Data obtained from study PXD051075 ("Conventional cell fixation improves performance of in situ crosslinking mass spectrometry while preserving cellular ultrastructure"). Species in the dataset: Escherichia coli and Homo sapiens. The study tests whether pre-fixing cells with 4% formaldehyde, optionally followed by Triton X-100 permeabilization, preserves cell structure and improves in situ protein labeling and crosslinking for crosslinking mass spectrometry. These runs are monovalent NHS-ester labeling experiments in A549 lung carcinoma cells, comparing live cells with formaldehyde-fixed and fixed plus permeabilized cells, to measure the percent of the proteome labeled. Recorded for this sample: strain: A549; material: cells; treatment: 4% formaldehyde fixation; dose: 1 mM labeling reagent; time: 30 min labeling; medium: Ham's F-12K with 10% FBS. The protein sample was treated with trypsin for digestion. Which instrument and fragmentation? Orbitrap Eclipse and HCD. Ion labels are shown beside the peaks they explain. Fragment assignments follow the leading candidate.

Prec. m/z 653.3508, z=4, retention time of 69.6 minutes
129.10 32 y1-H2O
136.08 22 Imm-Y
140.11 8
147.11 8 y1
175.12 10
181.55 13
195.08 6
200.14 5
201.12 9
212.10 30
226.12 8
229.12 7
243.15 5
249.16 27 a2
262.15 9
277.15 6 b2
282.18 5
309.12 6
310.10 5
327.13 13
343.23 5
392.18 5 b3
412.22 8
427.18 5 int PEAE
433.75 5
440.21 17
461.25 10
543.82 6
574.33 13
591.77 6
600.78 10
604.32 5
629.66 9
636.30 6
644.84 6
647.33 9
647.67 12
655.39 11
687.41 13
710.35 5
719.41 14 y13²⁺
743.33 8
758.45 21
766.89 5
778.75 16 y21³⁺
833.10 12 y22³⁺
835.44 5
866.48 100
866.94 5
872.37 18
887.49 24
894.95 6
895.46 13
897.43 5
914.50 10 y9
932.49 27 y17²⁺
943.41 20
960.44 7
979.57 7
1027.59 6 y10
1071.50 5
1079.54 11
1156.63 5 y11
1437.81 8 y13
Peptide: IYDLNKPEAEPK[Propionyl]EISGHTSGIKK (prob. 0.40)
Observed mass: 2609.374 Da